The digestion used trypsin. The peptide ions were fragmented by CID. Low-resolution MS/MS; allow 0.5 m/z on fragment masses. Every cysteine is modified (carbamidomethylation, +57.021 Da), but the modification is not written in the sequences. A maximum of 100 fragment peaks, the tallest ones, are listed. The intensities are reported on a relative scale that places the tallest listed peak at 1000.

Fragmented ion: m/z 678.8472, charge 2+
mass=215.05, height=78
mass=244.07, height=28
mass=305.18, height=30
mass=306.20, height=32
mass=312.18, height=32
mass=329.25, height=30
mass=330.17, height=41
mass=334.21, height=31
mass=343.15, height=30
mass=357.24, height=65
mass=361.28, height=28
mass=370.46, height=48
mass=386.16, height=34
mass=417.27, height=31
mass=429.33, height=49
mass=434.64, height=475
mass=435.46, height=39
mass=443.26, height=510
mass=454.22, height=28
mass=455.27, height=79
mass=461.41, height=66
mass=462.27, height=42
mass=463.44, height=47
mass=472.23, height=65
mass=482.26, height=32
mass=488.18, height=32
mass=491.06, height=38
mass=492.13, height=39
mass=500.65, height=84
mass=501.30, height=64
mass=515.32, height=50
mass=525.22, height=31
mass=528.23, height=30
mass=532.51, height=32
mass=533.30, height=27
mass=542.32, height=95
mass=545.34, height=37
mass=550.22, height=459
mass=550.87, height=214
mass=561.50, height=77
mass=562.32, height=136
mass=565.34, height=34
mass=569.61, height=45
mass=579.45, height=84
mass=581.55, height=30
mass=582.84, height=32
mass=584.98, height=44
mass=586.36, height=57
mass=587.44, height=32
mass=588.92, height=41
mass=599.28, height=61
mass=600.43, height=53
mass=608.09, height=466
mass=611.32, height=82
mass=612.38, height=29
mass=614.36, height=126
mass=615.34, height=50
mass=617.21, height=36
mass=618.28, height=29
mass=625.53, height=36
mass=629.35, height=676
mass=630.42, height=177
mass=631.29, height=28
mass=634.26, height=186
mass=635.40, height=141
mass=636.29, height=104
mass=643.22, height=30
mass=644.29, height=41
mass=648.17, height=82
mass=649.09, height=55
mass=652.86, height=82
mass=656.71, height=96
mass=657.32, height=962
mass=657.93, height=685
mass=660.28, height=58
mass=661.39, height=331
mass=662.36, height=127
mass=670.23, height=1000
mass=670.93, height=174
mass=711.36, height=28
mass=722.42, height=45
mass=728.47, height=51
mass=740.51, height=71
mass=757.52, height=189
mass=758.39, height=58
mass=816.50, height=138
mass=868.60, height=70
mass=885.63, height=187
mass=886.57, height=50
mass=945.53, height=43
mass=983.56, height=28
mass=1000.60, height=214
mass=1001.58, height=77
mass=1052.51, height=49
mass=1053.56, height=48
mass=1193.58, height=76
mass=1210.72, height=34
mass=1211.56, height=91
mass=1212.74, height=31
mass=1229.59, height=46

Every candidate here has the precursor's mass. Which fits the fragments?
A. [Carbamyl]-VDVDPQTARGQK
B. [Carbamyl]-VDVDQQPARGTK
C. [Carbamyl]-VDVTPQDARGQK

B
Match counts for b and y ions: 12 for A, 17 for B and 7 for C.

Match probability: 0.85
Interpreted peaks: 305.18 y3 | 329.25 a3 | 357.24 b3 | 443.26 y8 2+ | 454.22 b4-H2O | 461.41 y4 | 472.23 b4 | 515.32 y5-NH3 | 532.51 y5 | 550.22 y10 2+ | 608.09 y11 2+ | 611.32 y6-H2O | 629.35 y6 | 630.42 y6 isotope | 670.23 precursor-H2O 2+ | 711.36 b6-NH3 | 728.47 b6 | 740.51 y7-NH3 | 757.52 y7 | 758.39 y7 isotope | 885.63 y8 | 886.57 y8 isotope | 983.56 y9-NH3 | 1000.60 y9 | 1001.58 y9 isotope | 1052.51 b9 | 1193.58 b11-NH3 | 1210.72 b11